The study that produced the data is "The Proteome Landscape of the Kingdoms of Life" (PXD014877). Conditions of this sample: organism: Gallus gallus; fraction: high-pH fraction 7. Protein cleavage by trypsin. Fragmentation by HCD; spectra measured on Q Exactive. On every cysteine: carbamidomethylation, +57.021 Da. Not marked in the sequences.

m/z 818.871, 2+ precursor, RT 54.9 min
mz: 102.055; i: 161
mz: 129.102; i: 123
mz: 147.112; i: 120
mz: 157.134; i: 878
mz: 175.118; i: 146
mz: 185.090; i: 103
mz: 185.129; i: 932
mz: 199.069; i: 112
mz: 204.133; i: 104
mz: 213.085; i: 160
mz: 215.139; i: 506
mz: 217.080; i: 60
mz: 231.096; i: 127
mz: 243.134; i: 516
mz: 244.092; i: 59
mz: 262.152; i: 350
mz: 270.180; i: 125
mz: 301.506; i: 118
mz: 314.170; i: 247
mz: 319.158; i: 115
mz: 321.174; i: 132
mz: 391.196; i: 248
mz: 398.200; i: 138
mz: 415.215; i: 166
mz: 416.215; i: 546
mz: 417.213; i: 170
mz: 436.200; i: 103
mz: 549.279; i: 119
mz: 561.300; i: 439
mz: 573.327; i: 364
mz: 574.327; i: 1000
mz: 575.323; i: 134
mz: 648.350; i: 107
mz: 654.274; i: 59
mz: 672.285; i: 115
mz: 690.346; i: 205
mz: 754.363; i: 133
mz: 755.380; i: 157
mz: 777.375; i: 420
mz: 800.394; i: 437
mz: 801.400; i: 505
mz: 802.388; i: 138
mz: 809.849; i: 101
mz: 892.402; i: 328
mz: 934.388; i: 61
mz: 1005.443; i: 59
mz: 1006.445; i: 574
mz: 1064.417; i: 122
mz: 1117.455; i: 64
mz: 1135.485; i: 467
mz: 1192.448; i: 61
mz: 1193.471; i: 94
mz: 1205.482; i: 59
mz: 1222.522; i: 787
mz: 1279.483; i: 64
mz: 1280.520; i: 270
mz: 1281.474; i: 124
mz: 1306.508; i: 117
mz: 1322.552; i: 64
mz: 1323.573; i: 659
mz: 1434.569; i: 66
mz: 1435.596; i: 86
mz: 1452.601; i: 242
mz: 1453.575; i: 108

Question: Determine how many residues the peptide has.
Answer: The peptide is 15 residues long.

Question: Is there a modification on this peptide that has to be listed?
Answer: Yes; deamidation on N8.

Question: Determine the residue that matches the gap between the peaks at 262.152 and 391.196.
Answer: Observed 129.044, residue mass 129.043, matched to glutamate (E).

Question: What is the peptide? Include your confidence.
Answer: ALETSENN(+0.98)SEGLESR - almost certain

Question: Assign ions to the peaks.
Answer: 175.12 is y1 | 262.15 is y2 | 391.20 is y3 | 561.30 is y5 | 690.35 is y6 | 777.38 is y7 | 892.40 is y8 | 1006.45 is y9 | 1135.49 is y10 | 1222.52 is y11 | 1323.57 is y12 | 1452.60 is y13 | 185.13 is b2 | 314.17 is b3 | 415.22 is b4 | 1205.48 is y11-NH3 | 1435.60 is y13-NH3 | 157.13 is a2 | 809.85 is prec-H2O++ | 215.14 is internal-LE-CO | 217.08 is internal-SE | 231.10 is internal-ET | 243.13 is internal-LE | 244.09 is internal-EN | 102.06 is E immonium

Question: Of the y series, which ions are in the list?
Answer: y1, y2, y3, y5, y6, y7, y8, y9, y10, y11, y12 and y13.

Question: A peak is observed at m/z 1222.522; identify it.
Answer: The ion at m/z 1222.522 is y11, corresponding to the last 11 residues (SENNSEGLESR), charge 1+.